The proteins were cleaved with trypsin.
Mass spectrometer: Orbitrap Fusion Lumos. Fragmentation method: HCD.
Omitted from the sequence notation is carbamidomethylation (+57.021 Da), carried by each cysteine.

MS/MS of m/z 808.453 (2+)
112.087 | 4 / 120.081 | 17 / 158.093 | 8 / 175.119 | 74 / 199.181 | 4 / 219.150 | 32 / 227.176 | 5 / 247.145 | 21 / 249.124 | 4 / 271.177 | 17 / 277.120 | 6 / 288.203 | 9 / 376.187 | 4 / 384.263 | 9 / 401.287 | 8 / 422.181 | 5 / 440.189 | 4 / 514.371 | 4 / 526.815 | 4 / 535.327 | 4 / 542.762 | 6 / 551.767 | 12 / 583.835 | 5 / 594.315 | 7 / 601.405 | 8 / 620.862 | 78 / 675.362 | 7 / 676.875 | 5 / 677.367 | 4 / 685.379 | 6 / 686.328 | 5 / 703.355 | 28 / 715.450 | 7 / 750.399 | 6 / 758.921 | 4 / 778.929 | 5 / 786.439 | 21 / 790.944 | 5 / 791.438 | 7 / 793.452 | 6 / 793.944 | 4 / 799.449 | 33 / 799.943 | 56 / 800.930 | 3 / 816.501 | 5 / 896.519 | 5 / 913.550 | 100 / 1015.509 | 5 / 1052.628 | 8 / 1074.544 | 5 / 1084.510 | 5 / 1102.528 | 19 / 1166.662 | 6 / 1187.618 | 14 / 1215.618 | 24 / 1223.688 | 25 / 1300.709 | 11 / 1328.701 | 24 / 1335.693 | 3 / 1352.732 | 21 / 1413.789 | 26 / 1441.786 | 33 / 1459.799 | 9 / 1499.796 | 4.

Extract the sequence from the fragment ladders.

Precursor m/z 808.453 at 2+ works out to 1614.891 Da neutral mass.

Here is the y series, read from the C-terminus and starting from water plus a proton (19.018):
y1 175.119: +156.101 = R
y2 288.203: +113.084 = L/I
y3 401.287: +113.084 = L/I
y4 514.371: +113.084 = L/I
y5 601.405: +87.034 = S
y6 715.450: +114.045 = N
y7 816.501: +101.051 = T
y8 913.550: +97.049 = P
The last y ion falls 702.35 short of MH+, which corresponds to unidentified residues

The b series goes from the N-terminus, and its starting value is a proton (1.007):
b2 247.145: +246.138 = maybe F + V; order not shown
b3 376.187: +129.042 = E
b? 703.355: +327.168 = unidentified residues
b? 1015.509: +312.154 = unidentified residues
b? 1102.528: +87.019 = S
b? 1215.618: +113.090 = L/I
b? 1328.701: +113.083 = L/I
b? 1441.786: +113.085 = L/I
Mass difference, last b ion to MH+ minus H2O: 156.10 = R

Reading, N- to C-terminus: {246.138}E{327.168}PTNSLLLR (unresolved stretches are given as masses). Each L may be isoleucine.

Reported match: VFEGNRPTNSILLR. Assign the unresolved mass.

246.138 = VF (calculated 246.137)
327.168 = GNR (calculated 327.166)
The whole peptide comes to 1614.884 Da, against 1614.891 measured.

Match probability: 0.99
Peaks accounted for:
175.119 → y1
288.203 → y2
401.287 → y3
514.371 → y4
601.405 → y5
715.450 → y6
816.501 → y7
913.550 → y8
535.327 → y9^2
620.862 → y11^2
685.379 → y12^2
758.921 → y13^2
247.145 → b2
376.187 → b3
703.355 → b6
1015.509 → b9
1102.528 → b10
551.767 → b10^2
1215.618 → b11
1328.701 → b12
1441.786 → b13
158.093 → y1-NH3
271.177 → y2-NH3
384.263 → y3-NH3
896.519 → y8-NH3
1052.628 → y9-NH3
526.815 → y9-NH3^2
1166.662 → y10-NH3
583.835 → y10-NH3^2
1223.688 → y11-NH3
1352.732 → y12-NH3
676.875 → y12-NH3^2
1499.796 → y13-NH3
750.399 → y13-NH3^2
686.328 → b6-NH3
1084.510 → b10-H2O
542.762 → b10-H2O^2
219.150 → a2
675.362 → a6
1187.618 → a11
1300.709 → a12
1413.789 → a13
799.449 → parent-H2O^2
799.943 → parent-NH3^2
199.181 → internal IL-CO
227.176 → internal IL
249.124 → internal FE-CO
277.120 → internal FE
112.087 → Imm-R-NH3
120.081 → Imm-F